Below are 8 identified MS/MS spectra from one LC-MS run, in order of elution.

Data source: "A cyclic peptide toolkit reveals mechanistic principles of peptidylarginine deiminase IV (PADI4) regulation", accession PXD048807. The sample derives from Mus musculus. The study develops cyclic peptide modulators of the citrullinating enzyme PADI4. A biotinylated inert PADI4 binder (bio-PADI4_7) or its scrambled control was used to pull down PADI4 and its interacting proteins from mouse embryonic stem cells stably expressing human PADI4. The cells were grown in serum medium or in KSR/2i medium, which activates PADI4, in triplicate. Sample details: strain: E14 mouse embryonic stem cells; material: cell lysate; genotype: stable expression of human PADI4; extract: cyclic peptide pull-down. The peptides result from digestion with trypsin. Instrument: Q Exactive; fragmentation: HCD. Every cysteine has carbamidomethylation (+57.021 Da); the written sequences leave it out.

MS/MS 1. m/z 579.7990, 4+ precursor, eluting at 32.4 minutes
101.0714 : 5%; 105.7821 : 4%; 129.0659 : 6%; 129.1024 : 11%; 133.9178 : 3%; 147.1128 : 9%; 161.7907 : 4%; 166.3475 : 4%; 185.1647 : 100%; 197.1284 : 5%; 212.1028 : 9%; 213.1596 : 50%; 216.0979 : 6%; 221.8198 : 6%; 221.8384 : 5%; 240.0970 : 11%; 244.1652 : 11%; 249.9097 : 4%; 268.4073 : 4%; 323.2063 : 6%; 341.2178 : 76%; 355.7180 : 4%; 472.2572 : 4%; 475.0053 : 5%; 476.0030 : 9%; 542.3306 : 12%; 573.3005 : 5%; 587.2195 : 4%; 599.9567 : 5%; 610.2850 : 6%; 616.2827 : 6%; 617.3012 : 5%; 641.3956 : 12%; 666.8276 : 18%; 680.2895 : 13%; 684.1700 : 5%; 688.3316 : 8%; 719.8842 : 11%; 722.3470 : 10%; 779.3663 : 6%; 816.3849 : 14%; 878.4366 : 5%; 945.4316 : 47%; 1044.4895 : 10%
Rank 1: KLQTAVSQQPNKDVVEQM(ox)EK 90%
Calculated monoisotopic mass: 2315.1791 Da | Measured neutral mass: 2315.167 Da | Residues the ladder does not order: K1-A5, S7-Q9, P10-D13, E16-Q17, M18-E19
Peaks accounted for: imm. Q at 101.0714, y1-H2O at 129.1024, y1 at 147.1128, y3++ at 212.1028, b7-H2O++ at 355.7180, b5 at 542.3306, b6 at 641.3956, y11++ at 666.8276, y5 at 680.2895, b13++ at 719.8842, y12-NH3++ at 722.3470, y6 at 779.3663, y7 at 878.4366
Apparently also in the isolation window: IVEQDTMPPK [z=2] - b2 at 213.1596, y2 at 244.1652, y3 at 341.2178, y4 at 472.2572, y6 at 688.3316, y8 at 945.4316

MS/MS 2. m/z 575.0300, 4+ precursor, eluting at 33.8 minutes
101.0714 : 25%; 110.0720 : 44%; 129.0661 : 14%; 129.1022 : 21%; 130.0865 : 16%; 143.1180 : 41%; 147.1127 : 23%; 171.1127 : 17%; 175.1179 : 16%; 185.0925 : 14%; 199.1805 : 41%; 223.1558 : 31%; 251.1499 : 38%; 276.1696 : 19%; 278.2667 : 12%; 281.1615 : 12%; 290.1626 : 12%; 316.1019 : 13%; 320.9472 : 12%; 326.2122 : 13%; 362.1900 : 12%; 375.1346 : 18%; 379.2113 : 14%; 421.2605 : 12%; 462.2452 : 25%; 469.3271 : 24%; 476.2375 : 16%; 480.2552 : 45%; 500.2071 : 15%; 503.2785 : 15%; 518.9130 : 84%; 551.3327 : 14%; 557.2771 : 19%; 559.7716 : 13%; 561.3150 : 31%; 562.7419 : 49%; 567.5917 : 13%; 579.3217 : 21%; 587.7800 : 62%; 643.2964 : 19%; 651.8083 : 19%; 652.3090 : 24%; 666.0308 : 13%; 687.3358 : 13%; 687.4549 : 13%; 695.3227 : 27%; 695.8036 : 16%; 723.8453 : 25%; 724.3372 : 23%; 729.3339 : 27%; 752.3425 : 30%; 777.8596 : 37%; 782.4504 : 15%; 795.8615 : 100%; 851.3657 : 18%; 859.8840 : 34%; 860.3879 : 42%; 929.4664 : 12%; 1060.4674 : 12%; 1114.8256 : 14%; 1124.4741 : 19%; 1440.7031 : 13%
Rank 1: HIQTVQSGGSQGCWRPGQASR 99%
Calculated monoisotopic mass: 2296.0879 Da | Measured neutral mass: 2296.091 Da | Residues the ladder does not order: H1-I2, G12-S20
Peaks accounted for: imm. Q at 101.0714, imm. H at 110.0720, y1 at 175.1179, a2 at 223.1558, b2 at 251.1499, b5-H2O++ at 281.1615, b5++ at 290.1626, b3 at 379.2113, b4-H2O at 462.2452, b4 at 480.2552, a5 at 551.3327, b5-H2O at 561.3150, b5 at 579.3217, y10++ at 587.7800, y11-NH3++ at 643.2964, y11++ at 651.8083, y11++ M+1 at 652.3090, y12++ at 695.3227, y13++ at 723.8453, y14++ at 752.3425, y15++ at 795.8615, y16-NH3++ at 851.3657, y16++ at 859.8840, y16++ M+1 at 860.3879

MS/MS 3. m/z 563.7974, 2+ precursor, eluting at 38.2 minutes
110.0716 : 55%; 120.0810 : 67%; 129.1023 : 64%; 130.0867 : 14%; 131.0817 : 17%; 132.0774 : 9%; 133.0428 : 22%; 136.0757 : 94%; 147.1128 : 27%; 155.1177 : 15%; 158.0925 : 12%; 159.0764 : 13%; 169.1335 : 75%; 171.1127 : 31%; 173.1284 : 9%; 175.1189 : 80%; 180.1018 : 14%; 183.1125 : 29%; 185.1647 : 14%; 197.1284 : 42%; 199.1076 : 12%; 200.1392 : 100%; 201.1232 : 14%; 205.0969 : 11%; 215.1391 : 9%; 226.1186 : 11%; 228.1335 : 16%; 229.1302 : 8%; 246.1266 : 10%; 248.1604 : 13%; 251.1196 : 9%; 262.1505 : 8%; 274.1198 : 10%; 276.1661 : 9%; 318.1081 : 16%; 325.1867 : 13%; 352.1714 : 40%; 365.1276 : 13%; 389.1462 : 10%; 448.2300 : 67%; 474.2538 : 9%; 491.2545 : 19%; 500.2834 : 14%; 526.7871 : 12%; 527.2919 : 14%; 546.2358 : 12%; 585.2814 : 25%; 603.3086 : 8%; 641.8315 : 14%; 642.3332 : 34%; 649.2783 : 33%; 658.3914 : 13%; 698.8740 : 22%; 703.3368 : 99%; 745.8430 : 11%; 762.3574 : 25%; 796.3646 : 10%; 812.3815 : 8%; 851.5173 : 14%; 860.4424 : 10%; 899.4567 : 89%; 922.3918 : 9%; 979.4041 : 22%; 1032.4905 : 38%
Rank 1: NLPVPDTNTR 99%
Calculated monoisotopic mass: 1125.5778 Da | Measured neutral mass: 1125.580 Da | Residues the ladder does not order: N1-L2, P5-D6, T7-N8
Peaks accounted for: y1-NH3 at 158.0925, y1 at 175.1189, a2 at 200.1392, b2 at 228.1335, y2 at 276.1661, b3 at 325.1867, y6++ at 352.1714, y4 at 491.2545, y6 at 703.3368, y8 at 899.4567

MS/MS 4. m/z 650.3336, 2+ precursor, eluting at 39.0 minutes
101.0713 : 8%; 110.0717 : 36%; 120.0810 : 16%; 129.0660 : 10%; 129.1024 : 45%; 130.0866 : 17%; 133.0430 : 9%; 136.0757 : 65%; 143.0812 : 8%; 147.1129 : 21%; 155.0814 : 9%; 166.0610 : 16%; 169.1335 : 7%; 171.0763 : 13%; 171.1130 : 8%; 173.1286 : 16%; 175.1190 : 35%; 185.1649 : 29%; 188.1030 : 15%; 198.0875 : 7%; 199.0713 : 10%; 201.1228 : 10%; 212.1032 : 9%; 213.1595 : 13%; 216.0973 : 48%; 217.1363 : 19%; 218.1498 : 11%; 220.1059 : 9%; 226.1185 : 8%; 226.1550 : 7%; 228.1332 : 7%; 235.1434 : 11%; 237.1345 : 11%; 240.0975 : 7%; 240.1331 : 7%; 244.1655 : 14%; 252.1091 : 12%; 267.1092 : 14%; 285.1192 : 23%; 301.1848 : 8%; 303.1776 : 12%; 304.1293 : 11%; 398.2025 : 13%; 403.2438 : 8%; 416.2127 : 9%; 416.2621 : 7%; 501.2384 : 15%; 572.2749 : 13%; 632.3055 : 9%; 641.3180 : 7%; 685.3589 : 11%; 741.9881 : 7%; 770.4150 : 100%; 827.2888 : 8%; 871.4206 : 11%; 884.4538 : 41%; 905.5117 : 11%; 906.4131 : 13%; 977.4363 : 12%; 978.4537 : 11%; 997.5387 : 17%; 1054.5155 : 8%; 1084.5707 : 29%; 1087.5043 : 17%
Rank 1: NTSLNPQELQR 99%
Calculated monoisotopic mass: 1298.6579 Da | Measured neutral mass: 1298.653 Da | Residues the ladder does not order: N1-T2, P6-E8
Peaks accounted for: imm. Q at 101.0713, y1 at 175.1190, a2 at 188.1030, b2-H2O at 198.0875, b2-NH3 at 199.0713, b2 at 216.0973, b3-H2O at 285.1192, y2 at 303.1776, b4-H2O at 398.2025, b4 at 416.2127, y3 at 416.2621, y6 at 770.4150, y7 at 884.4538, y8 at 997.5387, y9 at 1084.5707

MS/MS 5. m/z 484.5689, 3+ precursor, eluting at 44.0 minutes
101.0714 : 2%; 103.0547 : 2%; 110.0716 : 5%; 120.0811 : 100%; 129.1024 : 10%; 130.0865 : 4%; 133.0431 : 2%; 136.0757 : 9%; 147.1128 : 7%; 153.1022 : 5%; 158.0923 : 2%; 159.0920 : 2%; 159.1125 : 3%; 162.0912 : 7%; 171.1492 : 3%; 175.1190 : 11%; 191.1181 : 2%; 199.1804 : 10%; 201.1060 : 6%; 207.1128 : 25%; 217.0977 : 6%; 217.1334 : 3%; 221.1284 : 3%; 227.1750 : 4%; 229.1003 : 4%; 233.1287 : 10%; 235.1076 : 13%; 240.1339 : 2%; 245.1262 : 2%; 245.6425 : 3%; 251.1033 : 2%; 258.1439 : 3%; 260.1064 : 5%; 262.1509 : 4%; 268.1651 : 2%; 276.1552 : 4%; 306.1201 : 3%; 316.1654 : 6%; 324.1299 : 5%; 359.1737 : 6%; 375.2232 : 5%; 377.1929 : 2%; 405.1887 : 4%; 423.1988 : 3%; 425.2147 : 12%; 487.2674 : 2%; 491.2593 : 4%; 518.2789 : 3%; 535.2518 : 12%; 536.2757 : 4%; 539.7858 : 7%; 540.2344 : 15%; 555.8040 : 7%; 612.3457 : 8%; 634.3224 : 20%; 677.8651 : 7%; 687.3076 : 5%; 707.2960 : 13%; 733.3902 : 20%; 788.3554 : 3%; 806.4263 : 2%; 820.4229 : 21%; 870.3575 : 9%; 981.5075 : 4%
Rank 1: EGHVLQTFDYSR 99%
Calculated monoisotopic mass: 1450.6841 Da | Measured neutral mass: 1450.685 Da | Residues the ladder does not order: E1-H3, L5-Q6, F8-D9
Peaks accounted for: imm. Q at 101.0714, imm. H at 110.0716, imm. F at 120.0811, imm. Y at 136.0757, y1-NH3 at 158.0923, y1 at 175.1190, y2-NH3 at 245.1262, y2 at 262.1509, b3-H2O at 306.1201, b3 at 324.1299, b4-H2O at 405.1887, b4 at 423.1988, y3 at 425.2147, y5 at 687.3076, y6 at 788.3554

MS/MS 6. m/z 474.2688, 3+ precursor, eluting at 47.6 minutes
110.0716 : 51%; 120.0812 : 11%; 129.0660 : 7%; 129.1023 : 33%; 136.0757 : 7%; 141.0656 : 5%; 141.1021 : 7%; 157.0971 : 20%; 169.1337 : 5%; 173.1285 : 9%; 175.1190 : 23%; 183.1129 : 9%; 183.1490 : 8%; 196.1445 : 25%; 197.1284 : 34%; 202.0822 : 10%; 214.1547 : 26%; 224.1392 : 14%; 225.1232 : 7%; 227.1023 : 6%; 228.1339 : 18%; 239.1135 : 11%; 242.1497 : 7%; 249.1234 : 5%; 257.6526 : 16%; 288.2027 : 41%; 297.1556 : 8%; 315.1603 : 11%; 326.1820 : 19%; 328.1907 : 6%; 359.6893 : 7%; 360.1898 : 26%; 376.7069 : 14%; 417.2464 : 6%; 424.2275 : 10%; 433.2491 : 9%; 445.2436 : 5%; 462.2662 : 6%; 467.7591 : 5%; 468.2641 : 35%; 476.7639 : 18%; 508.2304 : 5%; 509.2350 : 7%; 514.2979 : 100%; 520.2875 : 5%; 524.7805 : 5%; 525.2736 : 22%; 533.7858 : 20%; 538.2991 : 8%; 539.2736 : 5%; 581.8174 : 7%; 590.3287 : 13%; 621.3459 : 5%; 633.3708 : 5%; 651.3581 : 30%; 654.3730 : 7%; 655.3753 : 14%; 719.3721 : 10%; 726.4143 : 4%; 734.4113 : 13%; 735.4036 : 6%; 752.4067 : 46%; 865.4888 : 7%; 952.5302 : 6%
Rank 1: QLLNSITHPEIR 99%
Calculated monoisotopic mass: 1419.7834 Da | Measured neutral mass: 1419.785 Da | Residues the ladder does not order: Q1-L2
Peaks accounted for: imm. H at 110.0716, y1 at 175.1190, int. NS at 202.0822, a2 at 214.1547, b2-H2O at 224.1392, b2-NH3 at 225.1232, int. PE at 227.1023, int. LN at 228.1339, int. TH at 239.1135, b2 at 242.1497, y4++ at 257.6526, y2 at 288.2027, y5++ at 326.1820, y6++ at 376.7069, y3 at 417.2464, y7++ at 433.2491, b8-H2O++ at 445.2436, y8-H2O++ at 467.7591, precursor-H2O+++ at 468.2641, y8++ at 476.7639, y4 at 514.2979, y9-H2O++ at 524.7805, y9-NH3++ at 525.2736, y9++ at 533.7858, b5-H2O at 538.2991, y10-NH3++ at 581.8174, y10++ at 590.3287, y5 at 651.3581, y6 at 752.4067, y7 at 865.4888, y8 at 952.5302

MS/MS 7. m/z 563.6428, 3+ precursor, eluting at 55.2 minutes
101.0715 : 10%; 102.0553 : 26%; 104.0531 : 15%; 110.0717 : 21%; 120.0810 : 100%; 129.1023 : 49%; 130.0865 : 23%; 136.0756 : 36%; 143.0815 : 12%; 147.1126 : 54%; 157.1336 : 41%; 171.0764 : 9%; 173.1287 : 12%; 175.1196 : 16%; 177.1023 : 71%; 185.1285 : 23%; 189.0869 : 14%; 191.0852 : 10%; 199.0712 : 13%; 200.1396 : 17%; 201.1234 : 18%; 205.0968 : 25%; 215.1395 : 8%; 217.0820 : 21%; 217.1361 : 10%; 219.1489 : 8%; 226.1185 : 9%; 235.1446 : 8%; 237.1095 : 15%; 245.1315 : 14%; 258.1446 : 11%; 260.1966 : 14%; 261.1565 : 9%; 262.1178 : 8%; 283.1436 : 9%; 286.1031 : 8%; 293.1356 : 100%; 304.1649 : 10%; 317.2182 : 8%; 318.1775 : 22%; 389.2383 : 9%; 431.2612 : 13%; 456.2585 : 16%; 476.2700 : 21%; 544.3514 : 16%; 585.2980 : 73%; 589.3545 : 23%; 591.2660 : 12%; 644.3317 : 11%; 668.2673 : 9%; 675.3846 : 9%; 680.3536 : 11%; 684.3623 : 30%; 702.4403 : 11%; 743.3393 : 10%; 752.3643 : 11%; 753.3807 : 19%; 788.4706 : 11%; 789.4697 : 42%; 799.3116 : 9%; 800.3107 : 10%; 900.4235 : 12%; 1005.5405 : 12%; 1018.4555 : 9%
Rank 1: REGLEVSESLLSLEK 99%
Calculated monoisotopic mass: 1687.8992 Da | Measured neutral mass: 1687.907 Da | Residues the ladder does not order: R1-L4, S7-E8, L13-E14
Peaks accounted for: imm. E at 102.0553, y1-H2O at 129.1023, y1-NH3 at 130.0865, y1 at 147.1126, y2-H2O at 258.1446, y3 at 389.2383, b4 at 456.2585, y4 at 476.2700, b5 at 585.2980, y5 at 589.3545, b6 at 684.3623, y6 at 702.4403, b7-H2O at 753.3807, y7 at 789.4697, y9 at 1005.5405

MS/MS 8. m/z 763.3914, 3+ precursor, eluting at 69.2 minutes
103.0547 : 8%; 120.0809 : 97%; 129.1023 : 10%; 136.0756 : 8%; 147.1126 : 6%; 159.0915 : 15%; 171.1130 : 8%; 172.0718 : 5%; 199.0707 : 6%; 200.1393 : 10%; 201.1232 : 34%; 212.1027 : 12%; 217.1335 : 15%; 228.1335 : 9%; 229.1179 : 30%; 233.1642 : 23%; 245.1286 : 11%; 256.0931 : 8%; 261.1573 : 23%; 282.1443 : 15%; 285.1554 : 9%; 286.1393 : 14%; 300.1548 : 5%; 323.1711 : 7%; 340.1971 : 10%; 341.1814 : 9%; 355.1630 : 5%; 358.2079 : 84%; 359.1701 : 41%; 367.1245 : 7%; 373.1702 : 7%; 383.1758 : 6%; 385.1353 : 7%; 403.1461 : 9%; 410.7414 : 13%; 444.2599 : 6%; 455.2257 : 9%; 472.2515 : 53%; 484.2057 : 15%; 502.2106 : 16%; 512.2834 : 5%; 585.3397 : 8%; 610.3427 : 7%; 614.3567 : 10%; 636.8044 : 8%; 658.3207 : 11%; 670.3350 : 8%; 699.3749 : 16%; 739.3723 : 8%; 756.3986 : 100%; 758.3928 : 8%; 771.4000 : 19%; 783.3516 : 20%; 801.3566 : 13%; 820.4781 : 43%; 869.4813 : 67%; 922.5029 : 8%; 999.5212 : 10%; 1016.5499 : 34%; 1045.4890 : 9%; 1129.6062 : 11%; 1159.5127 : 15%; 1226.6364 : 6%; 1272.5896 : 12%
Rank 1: VEGSEPTTPFNLFIGNLNPNK 99%
Calculated monoisotopic mass: 2287.1485 Da | Measured neutral mass: 2287.152 Da | Residues the ladder does not order: V1-E2, P6-T8, P9-F10
Peaks accounted for: imm. F at 120.0809, y1-H2O at 129.1023, y1 at 147.1126, int. IG at 171.1130, int. GN at 172.0718, int. NL-CO at 200.1393, a2 at 201.1232, int. NP at 212.1027, int. PF-CO at 217.1335, int. NL at 228.1335, b2 at 229.1179, int. PF at 245.1286, y2 at 261.1573, int. PTT-H2O at 282.1443, int. IGN at 285.1554, b3 at 286.1393, int. PTT at 300.1548, y3-H2O at 340.1971, y3-NH3 at 341.1814, b4-H2O at 355.1630, y3 at 358.2079, int. PFN at 359.1701, b4 at 373.1702, int. EGSE at 403.1461, y4-NH3 at 455.2257, y4 at 472.2515, b5-H2O at 484.2057, b5 at 502.2106, y5 at 585.3397, int. PTTPFN at 658.3207, y6 at 699.3749, y7-NH3 at 739.3723, y7 at 756.3986, b8-H2O at 783.3516, b8 at 801.3566, y8 at 869.4813, y9-NH3 at 999.5212, y9 at 1016.5499, b10 at 1045.4890, b11 at 1159.5127, y11-NH3 at 1226.6364, b12 at 1272.5896